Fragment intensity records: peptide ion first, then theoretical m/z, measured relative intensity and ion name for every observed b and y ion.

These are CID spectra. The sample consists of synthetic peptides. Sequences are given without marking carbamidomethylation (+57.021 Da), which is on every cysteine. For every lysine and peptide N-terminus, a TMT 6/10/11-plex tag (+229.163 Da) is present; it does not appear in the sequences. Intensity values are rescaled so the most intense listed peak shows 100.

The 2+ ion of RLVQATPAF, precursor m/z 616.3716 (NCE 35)
237.12 : 4 = y2
334.18 : 40 = y3
363.74 : 7 = b4²⁺
386.27 : 4 = b1
399.26 : 10 = b5²⁺
435.22 : 15 = y4
449.79 : 40 = b6²⁺
498.31 : 10 = b7²⁺
499.36 : 4 = b2
533.83 : 100 = b8²⁺
598.42 : 14 = b3
726.48 : 8 = b4
797.52 : 14 = b5
898.57 : 85 = b6
1066.66 : 5 = b8

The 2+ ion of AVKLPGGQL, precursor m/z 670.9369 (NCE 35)
260.16 : 1 = y2
301.21 : 12 = b1
317.18 : 1 = y3
400.28 : 8 = b2
435.81 : 38 = b4²⁺
471.26 : 40 = y5
484.34 : 4 = b5²⁺
512.85 : 23 = b6²⁺
520.84 : 2 = y8²⁺
541.36 : 23 = b7²⁺
584.34 : 13 = y6
605.39 : 100 = b8²⁺
757.53 : 28 = b3
870.62 : 48 = b4
941.60 : 20 = y7
1024.69 : 3 = b6
1040.67 : 12 = y8
1081.71 : 4 = b7

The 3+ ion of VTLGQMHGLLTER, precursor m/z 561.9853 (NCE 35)
175.12 : 7 = y1
304.16 : 2 = y2
316.19 : 1 = y5²⁺
329.24 : 3 = b1
344.70 : 2 = y6²⁺
405.21 : 8 = y3
413.23 : 52 = y7²⁺
430.29 : 8 = b2
478.75 : 6 = y8²⁺
498.78 : 31 = b7²⁺
518.29 : 31 = y4
527.29 : 46 = b8²⁺
542.78 : 9 = y9²⁺
543.37 : 27 = b3
571.29 : 4 = y10²⁺
583.83 : 14 = b9²⁺
600.39 : 12 = b4
627.83 : 4 = y11²⁺
631.38 : 19 = y5
640.37 : 16 = b10²⁺
678.36 : 10 = y12²⁺
688.40 : 100 = y6
690.90 : 9 = b11²⁺
728.45 : 43 = b5
755.42 : 13 = b12²⁺
825.46 : 31 = y7
859.49 : 49 = b6
956.50 : 6 = y8

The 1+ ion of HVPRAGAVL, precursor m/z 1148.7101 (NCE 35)
367.23 : 36 = b1
466.30 : 100 = b2
563.35 : 1 = b3
586.37 : 1 = y6
683.42 : 53 = y7
719.45 : 30 = b4
782.49 : 19 = y8
790.49 : 9 = b5
847.51 : 10 = b6
918.55 : 16 = b7
1017.62 : 61 = b8

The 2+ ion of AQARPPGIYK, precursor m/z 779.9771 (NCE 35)
301.21 : 8 = b1
376.28 : 17 = y1
377.23 : 2 = b5²⁺
429.27 : 14 = b2
452.28 : 3 = y6²⁺
500.30 : 10 = b3
510.81 : 2 = b8²⁺
530.33 : 2 = y7²⁺
539.34 : 17 = y2
565.85 : 4 = y8²⁺
592.34 : 7 = b9²⁺
629.88 : 5 = y9²⁺
652.42 : 3 = y3
656.40 : 43 = b4
709.44 : 11 = y4
753.46 : 2 = b5
806.50 : 11 = y5
903.55 : 100 = y6
907.53 : 2 = b7
1020.62 : 8 = b8
1059.65 : 5 = y7
1130.69 : 7 = y8
1183.68 : 12 = b9
1258.75 : 6 = y9

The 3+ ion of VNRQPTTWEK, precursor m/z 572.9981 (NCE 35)
188.64 : 3 = y1²⁺
300.19 : 61 = b3²⁺
329.24 : 29 = b1
346.20 : 6 = y3²⁺
364.22 : 26 = b4²⁺
376.28 : 90 = y1
412.75 : 6 = b5²⁺
443.28 : 19 = b2
463.27 : 19 = b6²⁺
495.78 : 26 = y6²⁺
505.32 : 100 = y2
513.80 : 19 = b7²⁺
559.81 : 6 = y7²⁺
599.38 : 29 = b3
606.84 : 16 = b8²⁺
637.86 : 10 = y8²⁺
671.36 : 77 = b9²⁺
691.40 : 97 = y3
694.88 : 39 = y9²⁺
727.44 : 13 = b4
792.45 : 68 = y4
893.49 : 13 = y5
925.54 : 3 = b6
990.55 : 48 = y6
1026.59 : 6 = b7
1118.60 : 6 = y7
1341.71 : 3 = b9

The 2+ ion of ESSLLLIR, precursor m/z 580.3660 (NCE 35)
175.12 : 16 = y1
288.20 : 4 = y2
314.23 : 2 = y5²⁺
359.21 : 17 = b1
401.29 : 5 = y3
446.24 : 6 = b2
514.37 : 6 = y4
533.28 : 10 = b3
627.46 : 6 = y5
646.36 : 40 = b4
714.49 : 10 = y6
759.45 : 86 = b5
801.52 : 40 = y7
872.53 : 100 = b6
985.61 : 33 = b7

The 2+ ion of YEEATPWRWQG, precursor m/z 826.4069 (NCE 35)
366.68 : 2 = y5²⁺
390.18 : 4 = y3
393.23 : 33 = b1
522.28 : 64 = b2
546.28 : 12 = y4
630.29 : 3 = y10²⁺
631.82 : 97 = b8²⁺
651.32 : 100 = b3
722.36 : 90 = b4
724.86 : 19 = b9²⁺
732.36 : 10 = y5
788.89 : 97 = b10²⁺
829.41 : 52 = y6
920.46 : 2 = b6
930.46 : 42 = y7
1001.50 : 91 = y8
1106.54 : 20 = b7
1130.54 : 59 = y9
1259.58 : 45 = y10
1262.64 : 7 = b8
1448.72 : 2 = b9

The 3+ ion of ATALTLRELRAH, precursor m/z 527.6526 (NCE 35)
478.81 : 50 = b7²⁺
496.30 : 50 = y4
498.29 : 50 = y8²⁺
543.33 : 75 = b8²⁺
586.38 : 25 = b4
677.92 : 25 = b10²⁺
687.42 : 25 = b5
713.44 : 100 = b11²⁺

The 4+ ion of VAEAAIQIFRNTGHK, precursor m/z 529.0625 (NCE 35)
257.17 : 8 = y2²⁺
285.68 : 2 = y3²⁺
329.24 : 2 = b1
363.54 : 1 = y7³⁺
376.28 : 19 = y1
393.23 : 4 = y5²⁺
400.28 : 4 = b2
401.24 : 5 = y8³⁺
471.28 : 3 = y6²⁺
505.30 : 8 = y11³⁺
513.33 : 11 = y2
544.81 : 43 = y7²⁺
570.36 : 10 = y3
571.99 : 2 = y13³⁺
579.99 : 9 = b14³⁺
595.67 : 1 = y14³⁺
600.36 : 21 = b4
601.35 : 73 = y8²⁺
665.38 : 100 = y9²⁺
671.39 : 63 = b5
721.92 : 18 = b11²⁺
757.44 : 3 = y11²⁺
772.44 : 4 = b12²⁺
784.48 : 12 = b6
785.45 : 7 = y5
792.96 : 3 = y12²⁺
800.95 : 19 = b13²⁺
912.54 : 4 = b7

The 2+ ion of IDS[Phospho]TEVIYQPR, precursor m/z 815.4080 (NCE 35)
272.17 : 3 = y2
343.25 : 20 = b1
388.23 : 2 = y6²⁺
400.23 : 8 = y3
458.28 : 45 = b2
503.27 : 1 = y8²⁺
563.29 : 14 = y4
586.77 : 12 = y9²⁺
644.28 : 5 = y10²⁺
676.38 : 16 = y5
726.33 : 8 = b4
775.45 : 100 = y6
855.37 : 6 = b5
904.49 : 3 = y7
954.44 : 10 = b6
1005.54 : 15 = y8
1067.52 : 9 = b7
1172.53 : 21 = y9
1230.59 : 7 = b8
1287.56 : 7 = y10
1358.64 : 6 = b9
1455.70 : 6 = b10